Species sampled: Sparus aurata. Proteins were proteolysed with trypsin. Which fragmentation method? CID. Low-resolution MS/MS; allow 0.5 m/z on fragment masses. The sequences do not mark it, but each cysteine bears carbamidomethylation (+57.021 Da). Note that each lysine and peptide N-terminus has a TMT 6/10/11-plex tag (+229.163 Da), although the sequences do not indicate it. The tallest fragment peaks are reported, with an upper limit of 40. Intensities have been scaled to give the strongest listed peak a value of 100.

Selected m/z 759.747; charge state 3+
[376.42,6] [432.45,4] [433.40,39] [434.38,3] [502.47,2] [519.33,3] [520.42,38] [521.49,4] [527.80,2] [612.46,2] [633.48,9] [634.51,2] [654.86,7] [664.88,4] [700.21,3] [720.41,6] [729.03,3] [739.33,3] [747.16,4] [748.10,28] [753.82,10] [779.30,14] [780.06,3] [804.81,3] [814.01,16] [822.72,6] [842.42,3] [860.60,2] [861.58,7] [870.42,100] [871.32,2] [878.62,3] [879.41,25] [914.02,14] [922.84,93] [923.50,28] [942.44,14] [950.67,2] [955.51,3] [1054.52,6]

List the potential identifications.
LGPVDMLVNCAGTSISGK
Reliability: 99%

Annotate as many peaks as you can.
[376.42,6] [y1] [432.45,4] [n/a] [433.40,39] [y2] [434.38,3] [y2+i] [502.47,2] [y3-H2O] [519.33,3] [n/a] [520.42,38] [y3] [521.49,4] [y3+i] [527.80,2] [n/a] [612.46,2] [y10²⁺] [633.48,9] [y4] [634.51,2] [y4+i] [654.86,7] [n/a] [664.88,4] [b10²⁺] [700.21,3] [n/a] [720.41,6] [y5] [729.03,3] [b12²⁺] [739.33,3] [n/a] [747.16,4] [n/a] [748.10,28] [n/a] [753.82,10] [prec-H2O³⁺] [779.30,14] [b13²⁺] [780.06,3] [n/a] [804.81,3] [n/a] [814.01,16] [b14-H2O²⁺] [822.72,6] [n/a] [842.42,3] [b6] [860.60,2] [y7-H2O] [861.58,7] [y7-NH3] [870.42,100] [b15-H2O²⁺] [871.32,2] [n/a] [878.62,3] [y7] [879.41,25] [b15²⁺] [914.02,14] [b16-H2O²⁺] [922.84,93] [b16²⁺] [923.50,28] [n/a] [942.44,14] [b17-H2O²⁺] [950.67,2] [n/a] [955.51,3] [b7] [1054.52,6] [n/a]

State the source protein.
3-dehydrosphinganine reductase (KDSR, A0A671YY09), residues 139 to 156.

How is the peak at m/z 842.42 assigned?
m/z 842.42 is due to b6, that is, the first 6 residues (LGPVDM), charge 1+.

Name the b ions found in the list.
b6, b7, b10, b12, b13, b15 and b16.